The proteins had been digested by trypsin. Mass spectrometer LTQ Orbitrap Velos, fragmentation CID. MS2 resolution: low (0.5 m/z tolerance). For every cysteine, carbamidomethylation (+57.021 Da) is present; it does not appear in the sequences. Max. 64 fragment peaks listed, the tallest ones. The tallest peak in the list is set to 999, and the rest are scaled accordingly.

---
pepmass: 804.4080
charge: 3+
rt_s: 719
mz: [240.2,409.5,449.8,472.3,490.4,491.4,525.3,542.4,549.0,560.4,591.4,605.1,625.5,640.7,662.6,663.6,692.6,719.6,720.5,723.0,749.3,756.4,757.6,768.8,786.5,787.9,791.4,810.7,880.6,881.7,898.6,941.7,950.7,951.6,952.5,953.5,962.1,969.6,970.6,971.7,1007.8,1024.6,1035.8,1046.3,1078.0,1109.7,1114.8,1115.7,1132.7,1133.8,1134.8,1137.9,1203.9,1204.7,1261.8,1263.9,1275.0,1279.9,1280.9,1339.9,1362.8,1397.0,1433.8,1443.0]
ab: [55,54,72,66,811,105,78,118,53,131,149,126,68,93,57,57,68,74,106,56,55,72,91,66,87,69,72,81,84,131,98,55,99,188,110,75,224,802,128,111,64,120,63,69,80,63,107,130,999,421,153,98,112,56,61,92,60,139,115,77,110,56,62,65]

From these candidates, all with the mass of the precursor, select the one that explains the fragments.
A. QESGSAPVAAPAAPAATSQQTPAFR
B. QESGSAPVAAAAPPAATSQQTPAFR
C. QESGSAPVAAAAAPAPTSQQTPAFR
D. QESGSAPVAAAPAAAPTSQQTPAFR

D (QESGSAPVAAAPAAAPTSQQTPAFR).

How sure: secure
Peak labels:
1132.7,y10
490.4,y4
969.6,b11
1133.8,y10 isotope
951.6,b11-H2O
591.4,y5
1279.9,b15
560.4,b6
881.7,b10-NH3
1115.7,y10-NH3
970.6,b11 isotope
605.1,b14^2+
542.4,b6-H2O
1280.9,b15 isotope
1203.9,y11
952.5,b11-H2O isotope
1114.8,y10-H2O
491.4,y4 isotope
898.6,b10
1137.9,b13
640.7,b15^2+
757.6,y15^2+
880.6,b10-H2O
1078.0,y23^2+
719.6,y6
756.4,b8
1443.0,y14
1035.8,y9
1261.8,b15-H2O
1275.0,y12
1204.7,y11 isotope
240.2,b2-H2O
941.7,a11